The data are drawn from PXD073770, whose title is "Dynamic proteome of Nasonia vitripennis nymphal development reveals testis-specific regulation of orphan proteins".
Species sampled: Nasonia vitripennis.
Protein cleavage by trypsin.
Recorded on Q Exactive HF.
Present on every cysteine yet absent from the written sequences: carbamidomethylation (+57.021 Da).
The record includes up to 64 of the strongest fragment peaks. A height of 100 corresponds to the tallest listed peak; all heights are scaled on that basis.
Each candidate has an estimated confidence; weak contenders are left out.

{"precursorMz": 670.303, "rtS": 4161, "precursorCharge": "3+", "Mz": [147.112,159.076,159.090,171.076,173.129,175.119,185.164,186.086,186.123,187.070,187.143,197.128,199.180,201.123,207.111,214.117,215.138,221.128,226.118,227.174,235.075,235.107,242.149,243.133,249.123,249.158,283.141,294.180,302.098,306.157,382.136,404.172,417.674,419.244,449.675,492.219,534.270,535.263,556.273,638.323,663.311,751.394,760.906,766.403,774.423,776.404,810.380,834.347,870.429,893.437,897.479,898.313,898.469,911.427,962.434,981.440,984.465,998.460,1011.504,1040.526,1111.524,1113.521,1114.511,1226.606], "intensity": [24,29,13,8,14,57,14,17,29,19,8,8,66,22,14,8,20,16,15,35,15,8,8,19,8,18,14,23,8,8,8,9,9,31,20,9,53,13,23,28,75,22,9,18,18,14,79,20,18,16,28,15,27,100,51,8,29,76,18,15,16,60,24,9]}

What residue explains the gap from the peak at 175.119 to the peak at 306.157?
Measured gap 131.038 versus residue mass 131.040: a match to methionine (M).

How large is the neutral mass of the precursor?
Neutral mass: 2007.887 Da; formula: (m/z − 1.00728) × 3.

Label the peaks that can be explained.
175.119  y1
306.157  y2
419.244  y3
534.270  y4
663.311  y5
810.380  y6
911.427  y7
998.460  y8
556.273  y9^2
449.675  b7^2
981.440  y8-17
834.347  b7-64

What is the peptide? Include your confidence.
1. IKDM[+15.9949]SCM[+15.9949]LSTFEDLMR, 99%

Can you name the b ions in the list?
b7.